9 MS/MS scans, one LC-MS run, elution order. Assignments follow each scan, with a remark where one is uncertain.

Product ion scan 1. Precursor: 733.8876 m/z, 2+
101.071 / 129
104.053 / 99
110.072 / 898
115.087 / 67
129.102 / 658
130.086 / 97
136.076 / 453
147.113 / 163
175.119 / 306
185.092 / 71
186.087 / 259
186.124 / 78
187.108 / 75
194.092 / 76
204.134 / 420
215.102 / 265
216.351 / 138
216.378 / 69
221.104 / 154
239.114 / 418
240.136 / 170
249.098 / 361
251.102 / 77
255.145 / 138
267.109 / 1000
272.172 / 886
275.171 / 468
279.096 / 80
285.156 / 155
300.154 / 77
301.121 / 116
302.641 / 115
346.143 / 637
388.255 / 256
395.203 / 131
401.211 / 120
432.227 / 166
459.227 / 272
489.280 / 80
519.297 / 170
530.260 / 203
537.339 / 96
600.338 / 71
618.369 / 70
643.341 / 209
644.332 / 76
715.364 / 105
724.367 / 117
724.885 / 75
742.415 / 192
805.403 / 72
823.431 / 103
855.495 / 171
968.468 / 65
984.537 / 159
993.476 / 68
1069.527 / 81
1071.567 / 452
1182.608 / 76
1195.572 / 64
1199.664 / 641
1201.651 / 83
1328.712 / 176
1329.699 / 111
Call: HEKSELVIEEPR selected as M+1 (prob. 99%)
Calculated mass: 1464.7573 Da | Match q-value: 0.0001 | Neutral mass: 1465.761 Da (M+1 peak)
Peak assignments: H immonium 110.072; y1 175.119; a2 239.114; b2-H2O 249.098; y2-NH3 255.145; b2 267.109; y2 272.172; b3 395.203; y3 401.211; y4 530.260; y10++ 600.338; y5 643.341; b6 724.367; y6 742.415; b7 823.431; y7 855.495; y8 984.537; y9 1071.567; y10 1199.664; y11 1328.712

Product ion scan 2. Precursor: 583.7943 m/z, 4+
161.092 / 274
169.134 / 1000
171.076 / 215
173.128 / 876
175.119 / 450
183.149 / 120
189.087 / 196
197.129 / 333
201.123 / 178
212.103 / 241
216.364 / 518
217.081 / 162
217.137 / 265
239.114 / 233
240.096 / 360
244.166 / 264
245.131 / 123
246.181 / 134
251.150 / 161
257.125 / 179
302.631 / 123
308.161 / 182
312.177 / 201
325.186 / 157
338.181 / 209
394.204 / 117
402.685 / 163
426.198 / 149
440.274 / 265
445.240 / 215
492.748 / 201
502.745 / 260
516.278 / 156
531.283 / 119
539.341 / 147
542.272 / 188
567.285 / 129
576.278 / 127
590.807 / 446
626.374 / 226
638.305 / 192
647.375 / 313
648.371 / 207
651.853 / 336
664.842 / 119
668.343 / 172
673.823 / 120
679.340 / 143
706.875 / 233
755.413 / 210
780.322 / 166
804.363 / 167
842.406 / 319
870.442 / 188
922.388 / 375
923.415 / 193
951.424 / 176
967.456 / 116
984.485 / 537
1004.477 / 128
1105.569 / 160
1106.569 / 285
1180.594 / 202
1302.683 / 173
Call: TVHIHTEGEFPVNDESVKHR selected as M+1 (prob. 99%)
Calculated mass: 2330.1404 Da | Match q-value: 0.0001 | Neutral mass: 2331.148 Da (M+1 peak)
Peak assignments: a2 173.128; y1 175.119; b2 201.123; y2 312.177; b3 338.181; y10+++ 394.204; internal PVND 426.198; y3 440.274; y8++ 492.748; b9++ 502.745; y4 539.341; y9++ 542.272; b10++ 576.278; y10++ 590.807; y5 626.374; y6 755.413; y7 870.442; y8-NH3 967.456; y8 984.485; b9 1004.477; y10 1180.594

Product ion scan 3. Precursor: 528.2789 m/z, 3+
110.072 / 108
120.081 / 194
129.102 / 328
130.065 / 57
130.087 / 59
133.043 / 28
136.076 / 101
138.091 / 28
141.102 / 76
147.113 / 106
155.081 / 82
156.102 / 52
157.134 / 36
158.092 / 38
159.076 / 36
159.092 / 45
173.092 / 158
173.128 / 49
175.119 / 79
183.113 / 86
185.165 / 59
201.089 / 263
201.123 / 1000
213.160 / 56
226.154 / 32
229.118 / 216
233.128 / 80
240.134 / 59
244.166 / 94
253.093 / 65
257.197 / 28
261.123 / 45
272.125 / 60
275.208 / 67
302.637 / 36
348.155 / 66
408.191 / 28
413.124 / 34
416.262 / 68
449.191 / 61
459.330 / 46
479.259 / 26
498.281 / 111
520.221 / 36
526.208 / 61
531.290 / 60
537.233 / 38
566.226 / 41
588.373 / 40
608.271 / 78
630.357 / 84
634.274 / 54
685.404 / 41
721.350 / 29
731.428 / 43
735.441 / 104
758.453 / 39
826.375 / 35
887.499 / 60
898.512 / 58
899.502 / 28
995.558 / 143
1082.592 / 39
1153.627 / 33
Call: DLAEASPYFEAIKK selected as M+1 (prob. 99%)
Calculated mass: 1580.8086 Da | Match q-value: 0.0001 | Neutral mass: 1581.815 Da (M+1 peak)
Peak assignments: F immonium 120.081; y1-H2O 129.102; y1-NH3 130.087; Y immonium 136.076; y1 147.113; internal AS 159.076; internal AE-CO 173.092; internal AE 201.089; a2 201.123; b2 229.118; internal PY-CO 233.128; y2-H2O 257.197; internal PY 261.123; internal AEA 272.125; y2 275.208; internal SPY 348.155; internal PYF 408.191; y4 459.330; y8++ 498.281; internal PYFE 537.233; y5 588.373; internal PYFEA 608.271; y6 735.441; y7 898.512; y8 995.558; y9 1082.592; y10 1153.627

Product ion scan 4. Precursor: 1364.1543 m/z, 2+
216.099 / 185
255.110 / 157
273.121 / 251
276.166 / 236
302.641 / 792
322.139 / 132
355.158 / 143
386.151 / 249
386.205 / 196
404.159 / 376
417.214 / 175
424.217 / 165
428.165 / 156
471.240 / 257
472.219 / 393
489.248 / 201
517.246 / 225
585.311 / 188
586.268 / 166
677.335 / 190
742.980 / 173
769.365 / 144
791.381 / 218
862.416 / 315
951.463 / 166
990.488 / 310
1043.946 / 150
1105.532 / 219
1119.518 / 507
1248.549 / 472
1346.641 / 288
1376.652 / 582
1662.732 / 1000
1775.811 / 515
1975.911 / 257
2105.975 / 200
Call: MGTNISFSLIGNDKEEQANC(cam)QITR selected as M+1 (prob. 99%)
Calculated mass: 2725.2800 Da | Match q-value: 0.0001 | Neutral mass: 2726.294 Da (M+1 peak)
Peak assignments: internal TN 216.099; internal GTN-H2O 255.110; internal GTN 273.121; y2 276.166; internal SFS 322.139; b4-H2O 386.151; internal GTNI 386.205; b4 404.159; a5 489.248; b5 517.246; b6-H2O 586.268; y5 677.335; y6 791.381; y7 862.416; b9 951.463; y8 990.488; y19++ 1105.532; y9 1119.518; y10 1248.549; y11 1376.652; y14 1662.732; y15 1775.811; y17 1975.911; y18-NH3 2105.975

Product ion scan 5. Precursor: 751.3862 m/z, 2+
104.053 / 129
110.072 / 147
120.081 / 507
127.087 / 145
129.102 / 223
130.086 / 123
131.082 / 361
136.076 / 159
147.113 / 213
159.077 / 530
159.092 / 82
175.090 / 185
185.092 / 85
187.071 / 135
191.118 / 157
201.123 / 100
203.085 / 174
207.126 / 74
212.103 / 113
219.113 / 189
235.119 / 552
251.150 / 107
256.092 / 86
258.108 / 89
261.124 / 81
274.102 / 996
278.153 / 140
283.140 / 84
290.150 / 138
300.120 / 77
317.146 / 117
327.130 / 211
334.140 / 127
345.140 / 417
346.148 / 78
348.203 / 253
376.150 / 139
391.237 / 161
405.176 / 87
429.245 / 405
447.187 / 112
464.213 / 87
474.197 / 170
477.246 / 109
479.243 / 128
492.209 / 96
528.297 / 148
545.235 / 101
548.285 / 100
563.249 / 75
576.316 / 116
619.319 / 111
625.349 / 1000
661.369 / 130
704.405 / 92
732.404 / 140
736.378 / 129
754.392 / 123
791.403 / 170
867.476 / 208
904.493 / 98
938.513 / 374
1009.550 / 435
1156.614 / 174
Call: SADAFAALEPHIMK selected as M+1 (prob. 90%)
Calculated mass: 1499.7442 Da | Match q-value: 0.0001 | Neutral mass: 1500.758 Da (M+1 peak)
Peak assignments: M immonium 104.053; H immonium 110.072; F immonium 120.081; y1-H2O 129.102; y1-NH3 130.086; a2 131.082; y1 147.113; b2 159.077; internal AD 187.071; internal AF-CO 191.118; internal PH-CO 207.126; internal AF 219.113; internal PH 235.119; internal HI 251.150; b3-H2O 256.092; internal ADA 258.108; y2-NH3 261.124; b3 274.102; y2 278.153; internal AFA 290.150; a4 317.146; b4-H2O 327.130; internal DAF 334.140; b4 345.140; internal PHI 348.203; y3 391.237; internal ADAF 405.176; a5 464.213; b5-H2O 474.197; internal LEPH 477.246; internal PHIM 479.243; b5 492.209; y4 528.297; b6-H2O 545.235; b6 563.249; y5 625.349; y6-H2O 736.378; y6 754.392; y7 867.476; y8 938.513; y9 1009.550; y10 1156.614

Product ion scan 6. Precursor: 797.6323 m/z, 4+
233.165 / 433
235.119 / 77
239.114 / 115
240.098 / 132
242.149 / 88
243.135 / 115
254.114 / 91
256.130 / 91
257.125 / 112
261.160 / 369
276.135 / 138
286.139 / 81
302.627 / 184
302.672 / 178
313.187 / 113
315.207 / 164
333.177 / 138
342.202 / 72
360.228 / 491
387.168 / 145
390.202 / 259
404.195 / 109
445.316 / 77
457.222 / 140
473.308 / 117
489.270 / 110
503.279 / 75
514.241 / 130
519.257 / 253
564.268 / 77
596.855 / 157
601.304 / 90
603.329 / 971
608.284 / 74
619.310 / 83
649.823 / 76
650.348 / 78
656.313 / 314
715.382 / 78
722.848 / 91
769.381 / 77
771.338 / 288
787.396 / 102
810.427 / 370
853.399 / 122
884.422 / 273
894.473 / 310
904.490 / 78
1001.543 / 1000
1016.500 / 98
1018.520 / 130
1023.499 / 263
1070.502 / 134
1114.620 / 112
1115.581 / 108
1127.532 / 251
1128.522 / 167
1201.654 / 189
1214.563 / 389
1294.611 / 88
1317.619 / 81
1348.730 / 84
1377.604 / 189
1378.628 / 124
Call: ALQQFQPHGPLVNSEYYSGWLDHWGEK selected as M+1 (prob. 85%); other (prob. 15%)
Calculated mass: 3185.4995 Da | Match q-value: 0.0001 | Neutral mass: 3186.500 Da (M+1 peak)
Peak assignments: b3 313.187; y3 333.177; internal QQF 404.195; y12+++ 514.241; y4 519.257; y9++ 564.268; b12-NH3++ 650.348; y5 656.313; y6 771.338; y7 884.422; y8 1070.502; y9 1127.532; y10 1214.563; y11 1377.604

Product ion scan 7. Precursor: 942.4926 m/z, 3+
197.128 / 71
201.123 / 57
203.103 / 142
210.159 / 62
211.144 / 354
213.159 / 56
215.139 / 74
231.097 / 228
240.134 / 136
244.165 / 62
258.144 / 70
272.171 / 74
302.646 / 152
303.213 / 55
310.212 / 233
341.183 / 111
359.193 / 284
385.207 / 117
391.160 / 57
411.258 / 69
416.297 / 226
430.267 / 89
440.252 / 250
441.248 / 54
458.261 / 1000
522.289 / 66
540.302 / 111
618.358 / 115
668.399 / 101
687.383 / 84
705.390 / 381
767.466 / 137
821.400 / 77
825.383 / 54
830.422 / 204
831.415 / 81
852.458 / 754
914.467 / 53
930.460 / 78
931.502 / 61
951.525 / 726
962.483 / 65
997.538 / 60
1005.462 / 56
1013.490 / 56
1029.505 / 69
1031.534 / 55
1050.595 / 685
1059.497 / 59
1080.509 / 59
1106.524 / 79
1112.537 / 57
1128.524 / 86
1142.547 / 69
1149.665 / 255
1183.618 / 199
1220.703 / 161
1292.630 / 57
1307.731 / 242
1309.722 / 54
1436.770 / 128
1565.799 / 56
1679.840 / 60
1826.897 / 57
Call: TEKVPLVTEFN(deam)EESAVVVFSSDIKR selected as M+1 (prob. 85%); other (prob. 15%)
Calculated mass: 2823.4542 Da | Neutral mass: 2824.456 Da (M+1 peak)
Peak assignments: internal VP 197.128; internal VT 201.123; a2 203.103; internal PL 211.144; internal LV 213.159; b2 231.097; internal EK-H2O 240.134; internal EK 258.144; y2 303.213; internal VPL 310.212; b3-H2O 341.183; b3 359.193; internal PLVT 411.258; y3 416.297; a4 430.267; b4-H2O 440.252; b4 458.261; internal PLVTE 540.302; y5 618.358; b6 668.399; y6-H2O 687.383; y6 705.390; b7 767.466; y7 852.458; y16++ 914.467; y8 951.525; y18++ 1029.505; y9 1050.595; y10 1149.665; y11 1220.703; y12 1307.731; y13 1436.770; y14 1565.799

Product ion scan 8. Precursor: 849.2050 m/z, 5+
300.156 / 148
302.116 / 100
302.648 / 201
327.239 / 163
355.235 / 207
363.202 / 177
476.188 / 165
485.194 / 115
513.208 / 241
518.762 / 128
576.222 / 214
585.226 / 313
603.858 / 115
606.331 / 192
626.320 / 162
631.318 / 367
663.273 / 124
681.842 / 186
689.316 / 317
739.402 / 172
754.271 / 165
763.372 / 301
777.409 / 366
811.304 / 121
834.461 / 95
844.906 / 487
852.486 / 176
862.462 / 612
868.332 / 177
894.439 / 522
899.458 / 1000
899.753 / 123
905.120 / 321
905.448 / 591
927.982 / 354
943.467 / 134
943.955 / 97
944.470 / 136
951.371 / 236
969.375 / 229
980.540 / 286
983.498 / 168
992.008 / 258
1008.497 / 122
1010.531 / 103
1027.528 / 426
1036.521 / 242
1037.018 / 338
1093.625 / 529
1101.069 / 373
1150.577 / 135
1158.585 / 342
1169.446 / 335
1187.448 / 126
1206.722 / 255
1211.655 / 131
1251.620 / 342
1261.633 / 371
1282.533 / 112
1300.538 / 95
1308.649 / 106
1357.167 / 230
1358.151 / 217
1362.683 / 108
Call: AMHGDGGGAGGTMSIINPNWDFAQMGIGGLDKEFSEIFRR selected as M+2 (prob. 85%); other (prob. 15%)
Calculated mass: 4238.9725 Da | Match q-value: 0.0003 | Neutral mass: 4240.989 Da (M+2 peak)
Peak assignments: b12-H2O++ 476.188; b12++ 485.194; internal PNWD 513.208; b14-H2O++ 585.226; y9++ 606.331; y13++ 777.409; b10 811.304; y15++ 862.462; b11 868.332; y23+++ 905.120; y23+++ isotope 905.448; y16++ 927.982; b12-H2O 951.371; b12 969.375; y17-NH3++ 983.498; y17++ 992.008; y18++ 1027.528; y19++ 1101.069; y20++ 1158.585; b14-H2O 1169.446; b14 1187.448; y9 1211.655; y21++ 1251.620; b15-H2O 1282.533; b15 1300.538; y22++ 1308.649; y23++ 1357.167

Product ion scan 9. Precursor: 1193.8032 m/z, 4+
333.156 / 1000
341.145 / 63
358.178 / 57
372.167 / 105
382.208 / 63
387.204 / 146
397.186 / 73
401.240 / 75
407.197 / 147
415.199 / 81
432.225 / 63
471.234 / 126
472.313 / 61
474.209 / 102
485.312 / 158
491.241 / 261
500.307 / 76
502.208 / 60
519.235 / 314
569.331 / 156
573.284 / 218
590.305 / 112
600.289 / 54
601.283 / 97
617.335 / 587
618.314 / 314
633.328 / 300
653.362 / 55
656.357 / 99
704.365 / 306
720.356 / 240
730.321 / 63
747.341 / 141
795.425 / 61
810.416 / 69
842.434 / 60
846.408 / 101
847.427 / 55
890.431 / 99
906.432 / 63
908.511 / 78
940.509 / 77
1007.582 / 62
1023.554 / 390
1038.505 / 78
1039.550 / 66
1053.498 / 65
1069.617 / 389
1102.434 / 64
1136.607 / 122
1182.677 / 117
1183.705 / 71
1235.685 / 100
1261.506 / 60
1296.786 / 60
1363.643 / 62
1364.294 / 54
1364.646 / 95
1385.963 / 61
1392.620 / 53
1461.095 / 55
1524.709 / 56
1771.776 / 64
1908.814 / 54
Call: FGQWVEVLVDDRLPVVAGTNEMIFM(ox)HSDEC(cam)NEFWSPLMEK selected as M+1 (prob. 30%); FGQWVEVLVDDRLPVVAGTNEMIFM(ox)HSDEC(cam)N(deam)EFWSPLMEK (prob. 20%); FGQWVEVLVDDRLPVVAGTN(deam)EMIFM(ox)HSDEC(cam)NEFWSPLMEK (prob. 10%); FGQWVEVLVDDRLPVVAGTNEMIFMHSDEC(cam)N(deam)EFWSPLM(ox)EK (prob. 10%); other (prob. 30%)
Neutral mass: 4771.184 Da (M+1 peak)
Peak assignments (first sequence): b3 333.156; internal GQW 372.167; internal WVE-H2O 397.186; y3 407.197; internal WVE 415.199; internal GQWV 471.234; a4 491.241; b4-NH3 502.208; b4 519.235; a5 590.305; b5-H2O 600.289; b5-NH3 601.283; y5 617.335; b5 618.314; y6 704.365; b6-NH3 730.321; b6 747.341; b7 846.408; y7 890.431; y15 1908.814

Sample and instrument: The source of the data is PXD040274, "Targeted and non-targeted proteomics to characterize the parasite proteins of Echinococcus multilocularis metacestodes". Sample: Echinococcus multilocularis. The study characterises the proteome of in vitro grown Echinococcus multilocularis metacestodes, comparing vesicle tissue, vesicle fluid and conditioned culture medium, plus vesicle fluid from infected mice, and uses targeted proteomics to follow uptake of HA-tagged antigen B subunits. The sample: material: metacestode vesicle tissue; method: nanoLC C18, Q Exactive, data-dependent label-free. Proteins were subjected to digestion with trypsin. Spectra were acquired by HCD fragmentation.